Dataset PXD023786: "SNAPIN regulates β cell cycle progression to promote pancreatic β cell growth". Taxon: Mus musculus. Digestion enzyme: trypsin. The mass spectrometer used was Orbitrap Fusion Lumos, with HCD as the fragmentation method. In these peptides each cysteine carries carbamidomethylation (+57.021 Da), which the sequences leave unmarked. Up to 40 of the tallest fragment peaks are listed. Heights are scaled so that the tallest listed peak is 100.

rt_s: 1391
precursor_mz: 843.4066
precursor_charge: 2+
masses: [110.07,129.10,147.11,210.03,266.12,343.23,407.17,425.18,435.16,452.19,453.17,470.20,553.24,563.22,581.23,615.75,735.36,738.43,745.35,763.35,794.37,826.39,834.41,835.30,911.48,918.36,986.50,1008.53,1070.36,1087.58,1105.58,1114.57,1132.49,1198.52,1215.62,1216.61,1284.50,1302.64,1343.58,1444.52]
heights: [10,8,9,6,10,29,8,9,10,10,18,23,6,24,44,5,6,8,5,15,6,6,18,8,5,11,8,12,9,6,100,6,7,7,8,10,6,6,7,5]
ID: EADHQPPGHCTLPVK
Confidence in the match: confident, 99%
Mods: only the fixed ones
Formula: C72H112N22O23S
Calculated monoisotopic mass: 1684.7991 Da
Mass error: -0.3 ppm
Intensity explained: 70%
Backbone bonds with an ion: 7 of 14
Protein's organism: Mus musculus
Residues the ladder does not order: E1-H4, G8-T11, P13-V14
Explained peaks:
mz,ion
110.07,H immonium
129.10,y1-H2O
147.11,y1
266.12,int HQ
343.23,y3
425.18,a4
435.16,b4-H2O
452.19,int ADHQ
453.17,b4
553.24,a5
563.22,b5-H2O
581.23,b5
615.75,b11^2
834.41,parent-H2O^2
911.48,y8
1008.53,y9
1087.58,y10-H2O
1105.58,y10
1215.62,y11-H2O
1216.61,y11-NH3
1343.58,b12